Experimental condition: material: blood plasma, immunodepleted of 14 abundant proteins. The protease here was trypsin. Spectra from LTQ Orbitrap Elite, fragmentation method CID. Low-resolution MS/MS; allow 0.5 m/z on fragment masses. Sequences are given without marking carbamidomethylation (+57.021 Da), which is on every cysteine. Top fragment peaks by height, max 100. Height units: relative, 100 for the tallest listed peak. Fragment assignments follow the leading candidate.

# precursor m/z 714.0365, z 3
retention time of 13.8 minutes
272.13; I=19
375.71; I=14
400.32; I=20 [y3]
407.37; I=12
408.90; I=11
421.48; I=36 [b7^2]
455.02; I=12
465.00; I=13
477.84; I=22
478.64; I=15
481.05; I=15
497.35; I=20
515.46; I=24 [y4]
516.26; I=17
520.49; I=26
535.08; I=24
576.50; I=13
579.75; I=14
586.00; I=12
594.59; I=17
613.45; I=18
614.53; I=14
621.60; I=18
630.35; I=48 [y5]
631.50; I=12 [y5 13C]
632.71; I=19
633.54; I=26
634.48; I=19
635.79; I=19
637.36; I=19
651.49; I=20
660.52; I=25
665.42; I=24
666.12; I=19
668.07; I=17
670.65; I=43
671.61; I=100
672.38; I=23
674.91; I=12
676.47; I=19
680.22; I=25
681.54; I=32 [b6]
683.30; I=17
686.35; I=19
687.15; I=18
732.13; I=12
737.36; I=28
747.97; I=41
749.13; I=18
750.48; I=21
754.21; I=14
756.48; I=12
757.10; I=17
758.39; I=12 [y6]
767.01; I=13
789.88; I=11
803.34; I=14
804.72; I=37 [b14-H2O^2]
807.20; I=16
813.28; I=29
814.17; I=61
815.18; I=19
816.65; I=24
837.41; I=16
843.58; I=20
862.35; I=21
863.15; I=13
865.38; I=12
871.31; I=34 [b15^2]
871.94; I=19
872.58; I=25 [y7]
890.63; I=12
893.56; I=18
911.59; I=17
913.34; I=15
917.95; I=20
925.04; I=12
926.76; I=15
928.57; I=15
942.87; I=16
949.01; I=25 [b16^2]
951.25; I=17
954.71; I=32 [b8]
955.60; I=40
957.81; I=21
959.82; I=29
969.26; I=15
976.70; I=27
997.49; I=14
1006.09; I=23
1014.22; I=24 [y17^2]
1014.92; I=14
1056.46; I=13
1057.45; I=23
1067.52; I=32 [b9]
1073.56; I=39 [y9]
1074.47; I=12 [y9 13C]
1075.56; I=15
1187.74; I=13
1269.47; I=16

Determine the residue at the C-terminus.
Lysine [K].

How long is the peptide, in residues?
18 residues long.

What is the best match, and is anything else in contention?
IPERGQCIINSNKDDRPK - 0.99

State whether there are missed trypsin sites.
The chain stayed uncut after R4 and K13, which makes 2.

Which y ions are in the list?
y3, y4, y5, y6, y7, y9 and y17.